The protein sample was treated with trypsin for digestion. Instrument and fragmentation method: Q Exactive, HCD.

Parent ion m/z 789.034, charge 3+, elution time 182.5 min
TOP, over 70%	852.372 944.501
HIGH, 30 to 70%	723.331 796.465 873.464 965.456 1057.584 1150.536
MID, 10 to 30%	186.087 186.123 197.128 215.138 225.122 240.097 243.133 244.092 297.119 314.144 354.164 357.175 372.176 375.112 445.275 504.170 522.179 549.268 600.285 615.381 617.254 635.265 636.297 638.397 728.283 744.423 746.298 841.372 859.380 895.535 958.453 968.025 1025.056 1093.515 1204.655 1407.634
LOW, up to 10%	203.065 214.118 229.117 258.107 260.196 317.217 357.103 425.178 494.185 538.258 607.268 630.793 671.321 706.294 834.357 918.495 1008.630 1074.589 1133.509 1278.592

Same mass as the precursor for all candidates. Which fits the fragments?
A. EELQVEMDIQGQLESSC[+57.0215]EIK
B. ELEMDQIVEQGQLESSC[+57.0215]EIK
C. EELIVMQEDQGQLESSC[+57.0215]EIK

ELEMDQIVEQGQLESSC[+57.0215]EIK, labeled B. Per candidate, the matched b and y ions number 11 for A, 15 for B and 10 for C.

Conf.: very high, 99%
Assigned peaks: {"260.196": "y2", "549.268": "y4", "636.297": "y5", "723.331": "y6", "852.372": "y7", "965.456": "y8", "1093.515": "y9", "1150.536": "y10", "1278.592": "y11", "1407.634": "y12", "243.133": "b2", "372.176": "b3", "746.298": "b6", "859.380": "b7", "958.453": "b8", "834.357": "y7-H2O", "538.258": "y9-H2O^2+", "1133.509": "y10-NH3", "630.793": "y11-H2O^2+", "225.122": "b2-H2O", "354.164": "b3-H2O", "728.283": "b6-H2O", "841.372": "b7-H2O", "215.138": "a2", "186.087": "internal QG", "229.117": "internal VE", "240.097": "internal EQ-H2O", "244.092": "internal DQ", "258.107": "internal EQ", "314.144": "internal QGQ", "357.175": "internal DQI", "504.170": "internal EMDQ"}